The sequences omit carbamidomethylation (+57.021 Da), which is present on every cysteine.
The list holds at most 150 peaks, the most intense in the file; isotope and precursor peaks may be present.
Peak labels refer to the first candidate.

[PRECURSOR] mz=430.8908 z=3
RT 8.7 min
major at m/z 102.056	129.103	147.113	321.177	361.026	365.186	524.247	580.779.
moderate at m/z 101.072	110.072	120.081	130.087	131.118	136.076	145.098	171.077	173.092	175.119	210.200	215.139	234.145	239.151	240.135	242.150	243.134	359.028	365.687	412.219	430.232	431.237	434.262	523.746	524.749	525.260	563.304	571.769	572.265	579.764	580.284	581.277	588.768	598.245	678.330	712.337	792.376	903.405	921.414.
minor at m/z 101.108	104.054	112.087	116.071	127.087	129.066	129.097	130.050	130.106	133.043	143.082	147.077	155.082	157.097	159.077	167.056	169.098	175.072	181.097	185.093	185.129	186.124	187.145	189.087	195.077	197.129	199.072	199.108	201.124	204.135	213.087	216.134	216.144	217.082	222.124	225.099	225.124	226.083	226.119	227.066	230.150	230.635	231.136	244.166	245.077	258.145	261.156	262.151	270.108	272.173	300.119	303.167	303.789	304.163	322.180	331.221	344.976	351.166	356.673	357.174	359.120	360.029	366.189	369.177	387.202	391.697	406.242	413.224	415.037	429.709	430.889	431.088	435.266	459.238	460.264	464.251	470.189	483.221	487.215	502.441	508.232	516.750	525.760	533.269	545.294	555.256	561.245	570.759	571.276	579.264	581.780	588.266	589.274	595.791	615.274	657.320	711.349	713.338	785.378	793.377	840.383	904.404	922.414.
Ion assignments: 147.113 y1, 234.145 y2, 321.177 y3, 434.262 y4, 563.304 y5, 678.330 y6, 792.376 y7, 921.414 y8, 525.260 y9 2+, 242.150 b2, 129.103 y1-H2O, 130.087 y1-NH3, 216.134 y2-H2O, 303.167 y3-H2O, 545.294 y5-H2O, 903.405 y8-H2O, 516.750 y9-NH3 2+, 580.284 y10-H2O 2+, 580.779 y10-NH3 2+, 225.124 b2-NH3, 430.889 p 3+, 359.120 int END, 487.215 int KEND, 101.072 Imm-Q, 101.108 Imm-K, 102.056 Imm-E, 130.106 y1-H2O isotope, 322.180 y3 isotope, 435.266 y4 isotope, 525.760 y9 2+ isotope, 581.277 y10-NH3 2+ isotope, 581.780 y10-NH3 2+ 2nd isotope, 793.377 y7 isotope, 904.404 y8-H2O isotope, 922.414 y8 isotope
Sequences that fit: {"LQKENDELSSK": "high"}
Modifications: none; Matched intensity: 41%; Cleavages seen: 9 of 10; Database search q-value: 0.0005; Protein match: Myosin-9-like (LOC116295300, A0A6P8I228); Protein positions: 491-501; Neutral mass: 1289.651 Da; Order not shown by the fragments: L1-Q2

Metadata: The sample comes from Actinia fragacea. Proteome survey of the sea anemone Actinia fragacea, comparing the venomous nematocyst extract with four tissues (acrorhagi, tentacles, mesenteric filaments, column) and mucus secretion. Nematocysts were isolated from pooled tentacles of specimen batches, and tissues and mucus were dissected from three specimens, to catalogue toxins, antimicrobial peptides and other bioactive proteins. Recorded for this sample: extract: SDT buffer protein extract, trypsin digest. Digested with trypsin. Tandem mass spectra were obtained on Q Exactive HF by means of HCD fragmentation.